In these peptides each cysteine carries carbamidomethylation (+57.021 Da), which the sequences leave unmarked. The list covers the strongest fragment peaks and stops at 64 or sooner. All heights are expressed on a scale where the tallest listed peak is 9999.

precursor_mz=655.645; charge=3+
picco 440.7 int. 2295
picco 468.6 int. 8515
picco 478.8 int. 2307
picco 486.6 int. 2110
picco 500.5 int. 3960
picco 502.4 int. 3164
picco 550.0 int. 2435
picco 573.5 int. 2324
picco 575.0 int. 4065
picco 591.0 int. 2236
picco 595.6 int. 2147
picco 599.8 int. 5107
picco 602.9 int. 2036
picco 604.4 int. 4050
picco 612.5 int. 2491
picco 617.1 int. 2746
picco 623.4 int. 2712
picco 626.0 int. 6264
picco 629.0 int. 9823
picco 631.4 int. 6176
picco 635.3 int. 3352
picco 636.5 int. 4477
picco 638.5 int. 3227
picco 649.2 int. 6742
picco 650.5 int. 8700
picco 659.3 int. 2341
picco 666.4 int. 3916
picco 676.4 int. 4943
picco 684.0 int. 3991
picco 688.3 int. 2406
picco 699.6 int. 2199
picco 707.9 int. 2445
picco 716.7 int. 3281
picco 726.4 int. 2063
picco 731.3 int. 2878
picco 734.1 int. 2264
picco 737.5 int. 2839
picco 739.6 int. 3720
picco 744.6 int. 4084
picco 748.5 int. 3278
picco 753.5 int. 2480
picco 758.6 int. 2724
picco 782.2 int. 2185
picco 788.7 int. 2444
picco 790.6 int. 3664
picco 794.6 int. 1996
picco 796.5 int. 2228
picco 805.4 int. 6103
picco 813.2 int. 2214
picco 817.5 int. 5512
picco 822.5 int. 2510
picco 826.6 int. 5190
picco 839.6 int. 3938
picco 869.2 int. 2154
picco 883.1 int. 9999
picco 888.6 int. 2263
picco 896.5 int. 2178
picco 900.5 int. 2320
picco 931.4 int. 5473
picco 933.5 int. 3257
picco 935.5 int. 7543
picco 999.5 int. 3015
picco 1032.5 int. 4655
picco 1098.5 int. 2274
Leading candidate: RQFEDEKTNWEAQQR [0.99]
Mods: none
Share of listed intensity explained: 18%
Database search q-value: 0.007
From protein: Septin (SEPTIN7, A0ABM5GQE5)
Neutral mass: 1963.913 Da
Peaks accounted for: 502.4: y4; 575.0: b9²⁺; 631.4: y5; 676.4: b5; 805.4: b6; 817.5: y6; 931.4: y7; 933.5: b7; 1032.5: y8

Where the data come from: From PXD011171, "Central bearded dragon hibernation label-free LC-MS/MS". Organism of origin: Pogona vitticeps. The protease here was trypsin. Note that the instrument was Orbitrap Fusion Lumos. Low-resolution MS/MS; allow 0.5 m/z on fragment masses.